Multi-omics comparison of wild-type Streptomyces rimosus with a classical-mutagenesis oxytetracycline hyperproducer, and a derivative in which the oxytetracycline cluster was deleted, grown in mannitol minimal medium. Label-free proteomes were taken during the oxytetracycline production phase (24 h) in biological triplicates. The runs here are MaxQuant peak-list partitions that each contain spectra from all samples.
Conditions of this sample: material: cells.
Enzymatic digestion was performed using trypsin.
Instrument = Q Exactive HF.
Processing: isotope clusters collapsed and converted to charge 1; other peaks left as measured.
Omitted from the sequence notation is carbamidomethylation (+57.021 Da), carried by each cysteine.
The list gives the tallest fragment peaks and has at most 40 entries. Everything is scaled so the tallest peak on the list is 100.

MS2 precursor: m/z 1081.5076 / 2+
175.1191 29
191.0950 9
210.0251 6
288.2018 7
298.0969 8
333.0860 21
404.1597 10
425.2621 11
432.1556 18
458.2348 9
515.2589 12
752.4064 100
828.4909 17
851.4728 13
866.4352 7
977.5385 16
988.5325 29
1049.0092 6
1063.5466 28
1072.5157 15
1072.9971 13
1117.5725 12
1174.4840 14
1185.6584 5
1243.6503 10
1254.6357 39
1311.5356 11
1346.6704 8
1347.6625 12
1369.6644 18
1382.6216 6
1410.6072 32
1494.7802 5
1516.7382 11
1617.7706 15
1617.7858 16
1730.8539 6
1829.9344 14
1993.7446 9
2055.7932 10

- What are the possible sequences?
  1) GCDVITFDHEHVPTEHLR - secure

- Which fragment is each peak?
  - y1, 175.1191
- y2, 288.2018
- y3, 425.2621
- y6, 752.4064
- y7, 851.4728
- y8, 988.5325
- y9, 1117.5725
- y10, 1254.6357
- y11, 1369.6644
- y12, 1516.7382
- y13, 1617.7706
- y14, 1730.8539
- y15, 1829.9344
- b3, 333.0860
- b4, 432.1556
- b10, 1174.4840
- b11, 1311.5356
- b12, 1410.6072
- a4, 404.1597
- a12, 1382.6216
- p-H2O++, 1072.5157
- p-NH3++, 1072.9971

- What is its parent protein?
  N5-carboxyaminoimidazole ribonucleotide synthase (purK, A0ABY3Z505), residues 64 to 81.